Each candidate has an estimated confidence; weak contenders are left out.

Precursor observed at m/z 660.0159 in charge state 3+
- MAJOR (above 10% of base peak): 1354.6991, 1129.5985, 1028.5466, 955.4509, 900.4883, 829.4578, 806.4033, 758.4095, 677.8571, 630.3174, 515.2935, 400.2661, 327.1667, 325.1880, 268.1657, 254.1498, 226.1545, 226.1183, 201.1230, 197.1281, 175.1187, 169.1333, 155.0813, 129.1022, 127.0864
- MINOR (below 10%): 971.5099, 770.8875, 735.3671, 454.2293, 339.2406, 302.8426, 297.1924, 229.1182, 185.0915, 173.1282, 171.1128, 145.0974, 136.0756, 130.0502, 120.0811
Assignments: 127.0864 GP-CO internal, 155.0813 GP internal, 169.1333 PV-CO internal, 171.1128 b2, 175.1187 y1, 197.1281 PV internal, 226.1183 PQ internal, 226.1545 PK internal, 254.1498 GPV internal, 268.1657 b3, 325.1880 GPVA internal, 327.1667 PQT internal, 400.2661 y3, 454.2293 PVAAD internal, 515.2935 y4, 630.3174 y5, 677.8571 y13++, 735.3671 y14++, 758.4095 y6, 770.8875 y15++, 806.4033 y16++, 829.4578 y7, 900.4883 y8, 1028.5466 y10, 1129.5985 y11, 1354.6991 y13
Likeliest peptide: IGPVAADPQTGAAAKDDPKR
Confidence: high
Mods: none; Molecular formula: C84H140N26O29; Calculated mass: 1977.0280 Da; Mass error: -1.1 ppm; Share of listed intensity explained: 76%; Cleavages seen: 15 of 19; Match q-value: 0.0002; Measured neutral mass: 1977.026 Da; Residues the ladder does not order: I1-G2, P8-Q9, G11-A12, P18-K19

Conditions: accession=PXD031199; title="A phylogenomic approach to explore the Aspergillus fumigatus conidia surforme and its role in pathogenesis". Sample conditions: material: conidial surface peptides (trypsin shaving); medium: potato dextrose agar. The digest was prepared with trypsin. The instrument used was Q Exactive HF.